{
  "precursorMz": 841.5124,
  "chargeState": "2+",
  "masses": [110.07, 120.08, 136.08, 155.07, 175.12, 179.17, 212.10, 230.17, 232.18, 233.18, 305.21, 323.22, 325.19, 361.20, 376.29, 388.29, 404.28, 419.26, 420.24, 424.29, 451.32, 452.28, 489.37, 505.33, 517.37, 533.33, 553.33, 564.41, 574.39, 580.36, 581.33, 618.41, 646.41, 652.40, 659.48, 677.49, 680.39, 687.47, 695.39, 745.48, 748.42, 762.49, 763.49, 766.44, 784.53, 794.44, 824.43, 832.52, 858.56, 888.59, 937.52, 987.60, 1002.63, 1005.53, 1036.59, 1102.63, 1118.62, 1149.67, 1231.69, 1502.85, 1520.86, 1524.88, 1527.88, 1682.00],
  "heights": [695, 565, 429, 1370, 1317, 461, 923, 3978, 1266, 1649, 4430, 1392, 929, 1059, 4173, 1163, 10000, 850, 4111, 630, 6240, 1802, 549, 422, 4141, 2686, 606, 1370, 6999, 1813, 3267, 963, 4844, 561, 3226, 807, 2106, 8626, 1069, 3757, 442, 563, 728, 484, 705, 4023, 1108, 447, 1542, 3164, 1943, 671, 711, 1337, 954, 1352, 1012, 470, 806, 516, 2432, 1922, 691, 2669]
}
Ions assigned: 451.32: y1 +K[TMTpro]; 564.41: y2 +I; 677.49: y3 +L; 888.59: y5 +PN; 1002.63: y6 +N; 452.28: b1 +[TMTpro]-F; 581.33: b2 +E; 680.39: b3 +V; 794.44: b4 +N; 1005.53: b6 +PN; 1118.62: b7 +L; 659.48: y3-H2O; 424.29: a1; 553.33: a2; 652.40: a3; 766.44: a4; 325.19: int. PNL; 120.08: F immonium; 305.21: intact tag
Call: [TMTpro]-FEVNPNLIK[TMTpro]
Confidence: 99%
Modified residues: a TMTpro tag on the N-terminus and a TMTpro tag on K9 | Chemical formula: C66[13C]14H130N14[15N]4O20 | Theoretical neutral mass: 1681.0060 Da | Intensity explained: 29% | Cleavages seen: 7 of 8 | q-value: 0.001 | Taxon: Homo sapiens | Precursor neutral mass: 1681.010 Da

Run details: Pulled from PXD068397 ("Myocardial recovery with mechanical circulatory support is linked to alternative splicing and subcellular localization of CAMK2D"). The sample was sourced from Homo sapiens. Proteolytic enzyme: trypsin. The mass spectrometer was Q Exactive HF-X. Multiply charged fragments may be listed at their singly charged m/z, since the data were charge-deconvoluted.